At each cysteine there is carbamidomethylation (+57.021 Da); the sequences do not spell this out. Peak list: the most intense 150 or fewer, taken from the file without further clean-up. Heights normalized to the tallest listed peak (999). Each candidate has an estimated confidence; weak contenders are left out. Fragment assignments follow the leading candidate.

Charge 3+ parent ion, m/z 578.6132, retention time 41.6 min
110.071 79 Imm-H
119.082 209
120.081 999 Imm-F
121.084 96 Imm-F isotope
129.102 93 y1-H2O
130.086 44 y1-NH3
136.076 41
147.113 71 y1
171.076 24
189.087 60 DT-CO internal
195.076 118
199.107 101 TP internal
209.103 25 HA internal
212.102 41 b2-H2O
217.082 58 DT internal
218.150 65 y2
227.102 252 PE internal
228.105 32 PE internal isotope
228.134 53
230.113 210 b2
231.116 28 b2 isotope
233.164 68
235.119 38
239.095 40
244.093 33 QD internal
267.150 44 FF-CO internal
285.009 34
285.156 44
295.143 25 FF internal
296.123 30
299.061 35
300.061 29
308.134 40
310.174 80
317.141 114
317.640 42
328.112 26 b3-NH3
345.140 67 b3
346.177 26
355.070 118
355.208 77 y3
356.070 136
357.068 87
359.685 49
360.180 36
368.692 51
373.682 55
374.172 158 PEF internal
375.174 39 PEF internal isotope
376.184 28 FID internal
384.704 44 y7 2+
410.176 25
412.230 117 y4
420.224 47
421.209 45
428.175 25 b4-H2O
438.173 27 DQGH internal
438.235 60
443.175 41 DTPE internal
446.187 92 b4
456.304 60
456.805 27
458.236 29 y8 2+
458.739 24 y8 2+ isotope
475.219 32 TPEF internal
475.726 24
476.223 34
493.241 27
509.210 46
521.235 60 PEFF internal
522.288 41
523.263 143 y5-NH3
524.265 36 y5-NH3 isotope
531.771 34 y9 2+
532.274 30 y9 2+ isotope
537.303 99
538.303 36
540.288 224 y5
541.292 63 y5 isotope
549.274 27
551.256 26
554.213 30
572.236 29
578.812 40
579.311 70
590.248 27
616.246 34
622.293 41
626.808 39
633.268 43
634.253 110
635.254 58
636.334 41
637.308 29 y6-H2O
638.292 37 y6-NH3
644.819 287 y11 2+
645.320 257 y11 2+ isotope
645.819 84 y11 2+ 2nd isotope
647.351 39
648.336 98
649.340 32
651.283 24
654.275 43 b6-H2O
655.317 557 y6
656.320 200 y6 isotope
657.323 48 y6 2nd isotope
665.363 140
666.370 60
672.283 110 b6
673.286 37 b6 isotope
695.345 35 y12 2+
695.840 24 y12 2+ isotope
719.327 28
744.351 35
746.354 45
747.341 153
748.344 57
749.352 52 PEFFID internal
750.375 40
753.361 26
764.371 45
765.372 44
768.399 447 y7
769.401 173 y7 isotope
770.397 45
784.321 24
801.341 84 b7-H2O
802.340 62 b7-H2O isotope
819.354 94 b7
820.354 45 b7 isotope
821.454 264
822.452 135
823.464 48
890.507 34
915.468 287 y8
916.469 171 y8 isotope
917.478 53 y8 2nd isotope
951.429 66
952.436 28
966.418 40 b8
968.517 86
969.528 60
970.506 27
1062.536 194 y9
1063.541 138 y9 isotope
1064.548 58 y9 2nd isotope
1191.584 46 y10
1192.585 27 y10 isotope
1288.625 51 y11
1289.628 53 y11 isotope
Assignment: TQDTPEFFIDQGHAK, probable, 90%
Calculated mass: 1732.8057 Da
Bonds covered: 13 of 14
Protein match: BPI fold-containing family B member 1 (BPIFB1, Q8TDL5)
Residues: 342-356
Species: Homo sapiens
Observed mass: 1732.818 Da
Stretches of unproven order: T1-Q2

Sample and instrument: The sample was prepared from Homo sapiens. Fragment ions were generated by HCD.